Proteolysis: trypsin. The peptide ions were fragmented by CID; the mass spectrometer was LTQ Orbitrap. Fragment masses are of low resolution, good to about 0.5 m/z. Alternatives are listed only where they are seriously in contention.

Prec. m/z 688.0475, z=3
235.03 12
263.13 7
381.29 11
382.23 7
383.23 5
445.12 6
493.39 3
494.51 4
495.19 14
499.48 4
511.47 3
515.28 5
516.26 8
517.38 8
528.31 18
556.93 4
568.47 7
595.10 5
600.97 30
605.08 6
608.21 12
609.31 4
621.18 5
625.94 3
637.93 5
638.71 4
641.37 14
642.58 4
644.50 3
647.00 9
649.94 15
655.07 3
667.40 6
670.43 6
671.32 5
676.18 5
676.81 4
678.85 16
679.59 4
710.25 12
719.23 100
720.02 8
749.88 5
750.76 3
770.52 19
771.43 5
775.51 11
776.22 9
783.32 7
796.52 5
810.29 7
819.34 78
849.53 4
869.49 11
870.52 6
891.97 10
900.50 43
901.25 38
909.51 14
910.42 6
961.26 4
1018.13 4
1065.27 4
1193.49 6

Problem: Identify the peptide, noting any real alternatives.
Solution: DFYSIPVKDKVELPIGNK, confident, 99%

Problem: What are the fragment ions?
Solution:
ion	m/z
y5	528.31
y6	641.37
y7	770.52
y8	869.49
y9(2+)	499.48
y10(2+)	556.93
y12(2+)	670.43
y13(2+)	719.23
y14(2+)	775.51
y14(3+)	517.38
y15(2+)	819.34
y16(2+)	900.50
y16(3+)	600.97
y17(3+)	649.94
b2	263.13
b10	1193.49
b11(2+)	647.00
b4-H2O	495.19
b5-H2O	608.21
a2	235.03
y13-H2O(2+) or y13-NH3(2+)	710.25
b5-H2O+i	609.31
y7+i	771.43
y8+i	870.52

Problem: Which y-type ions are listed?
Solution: y5, y6, y7, y8, y9, y10, y12, y13, y14, y15, y16 and y17.

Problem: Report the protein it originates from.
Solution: Flavo-diiron protein FprA1 (fprA1, A0A136WHT4, Anaerotignum neopropionicum), residues 118 to 135.